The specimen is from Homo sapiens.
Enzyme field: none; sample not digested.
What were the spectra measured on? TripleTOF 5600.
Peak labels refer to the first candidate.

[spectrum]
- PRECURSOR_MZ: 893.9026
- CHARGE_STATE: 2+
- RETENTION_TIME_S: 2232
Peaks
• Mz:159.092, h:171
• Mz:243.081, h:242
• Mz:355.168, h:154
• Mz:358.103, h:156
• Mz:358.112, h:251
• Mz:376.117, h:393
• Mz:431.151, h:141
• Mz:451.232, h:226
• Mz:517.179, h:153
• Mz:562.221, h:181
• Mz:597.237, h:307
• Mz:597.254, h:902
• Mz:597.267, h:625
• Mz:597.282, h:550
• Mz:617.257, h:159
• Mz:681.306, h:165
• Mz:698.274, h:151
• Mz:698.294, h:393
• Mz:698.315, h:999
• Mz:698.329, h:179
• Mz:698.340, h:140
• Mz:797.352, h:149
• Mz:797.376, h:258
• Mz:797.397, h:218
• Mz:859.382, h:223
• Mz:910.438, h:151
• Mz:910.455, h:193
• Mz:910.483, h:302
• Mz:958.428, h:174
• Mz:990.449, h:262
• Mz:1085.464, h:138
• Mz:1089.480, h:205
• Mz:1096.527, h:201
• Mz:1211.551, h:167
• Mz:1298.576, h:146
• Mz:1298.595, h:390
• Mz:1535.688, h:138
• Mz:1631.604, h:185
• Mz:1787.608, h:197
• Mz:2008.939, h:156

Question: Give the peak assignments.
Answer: 159.092 (imm(W)); 243.081 (b2-H2O); 358.103 (b3-H2O); 376.117 (b3); 597.267 (y5); 597.282 (y10-H2O 2+); 698.315 (y6); 797.376 (y7); 910.455 (y8); 1089.480 (b9); 1096.527 (y9); 1211.551 (y10); 1298.595 (y11)

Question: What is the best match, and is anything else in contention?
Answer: EMDLSDWLVTPQESH (prob. 99%)